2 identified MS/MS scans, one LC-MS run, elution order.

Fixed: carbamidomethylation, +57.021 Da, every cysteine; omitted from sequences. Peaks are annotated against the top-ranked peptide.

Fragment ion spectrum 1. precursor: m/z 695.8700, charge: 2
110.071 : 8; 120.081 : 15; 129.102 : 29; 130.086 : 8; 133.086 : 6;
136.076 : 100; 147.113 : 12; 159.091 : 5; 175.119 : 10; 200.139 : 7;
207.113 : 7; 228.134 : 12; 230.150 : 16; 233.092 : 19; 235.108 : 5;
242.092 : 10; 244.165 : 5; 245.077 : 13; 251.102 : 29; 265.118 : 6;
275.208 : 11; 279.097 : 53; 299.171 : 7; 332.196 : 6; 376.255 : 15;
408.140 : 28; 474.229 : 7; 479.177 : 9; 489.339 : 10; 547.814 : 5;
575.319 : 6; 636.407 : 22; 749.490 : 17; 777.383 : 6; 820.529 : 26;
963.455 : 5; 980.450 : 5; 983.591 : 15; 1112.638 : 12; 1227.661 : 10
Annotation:
- 120.081: immonium F
- 129.102: y1-H2O+
- 130.086: y1-NH3+
- 136.076: immonium Y
- 147.113: y1+
- 207.113: int. YA-CO
- 230.150: int. TK
- 235.108: int. YA
- 245.077: int. DE
- 251.102: a2+
- 275.208: y2+
- 279.097: b2+
- 332.196: int. AIF
- 376.255: y3+
- 408.140: b3+
- 479.177: int. DEYA
- 489.339: y4+
- 547.814: y9-H2O++
- 636.407: y5+
- 749.490: y6+
- 820.529: y7+
- 983.591: y8+
- 1112.638: y9+
- 1227.661: y10+
Proposed peptide: YDEYAIFLTKK
Chance of being right: 99%
Other contenders: nothing close
Modifications: none; Residues the ladder does not order: none

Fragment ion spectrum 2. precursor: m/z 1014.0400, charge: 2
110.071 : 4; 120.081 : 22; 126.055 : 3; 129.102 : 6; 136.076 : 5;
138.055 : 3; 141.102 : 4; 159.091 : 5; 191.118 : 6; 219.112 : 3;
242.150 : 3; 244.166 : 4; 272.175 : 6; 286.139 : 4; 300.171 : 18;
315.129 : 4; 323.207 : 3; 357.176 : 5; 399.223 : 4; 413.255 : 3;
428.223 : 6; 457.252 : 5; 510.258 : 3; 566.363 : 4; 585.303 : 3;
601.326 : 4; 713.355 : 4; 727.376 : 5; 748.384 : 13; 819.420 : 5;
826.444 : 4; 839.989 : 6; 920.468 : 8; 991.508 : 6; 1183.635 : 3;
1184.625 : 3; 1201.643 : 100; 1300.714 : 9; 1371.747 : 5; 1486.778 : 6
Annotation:
- 110.071: immonium H
- 159.091: immonium W
- 242.150: int. LQ
- 272.175: a2+
- 286.139: int. DAV
- 300.171: b2+
- 315.129: int. QDA
- 357.176: int. LQD
- 413.255: b3+
- 457.252: y4+
- 601.326: y12++
- 727.376: b6+
- 748.384: y7+
- 819.420: y8+
- 826.444: b7+
- 920.468: y9+
- 991.508: y10+
- 1183.635: y12-H2O+
- 1184.625: y12-NH3+
- 1201.643: y12+
- 1300.714: y13+
- 1371.747: y14+
- 1486.778: y15+
Proposed peptide: LWLQDAVPLATAPGHGPQR
Chance of being right: 90%
Other contenders: nothing close
Modifications: none; Residues the ladder does not order: L1-W2, P8-L9, P13-H15, G16-R19

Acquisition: Origin (species): Homo sapiens. The fragmentation method was HCD.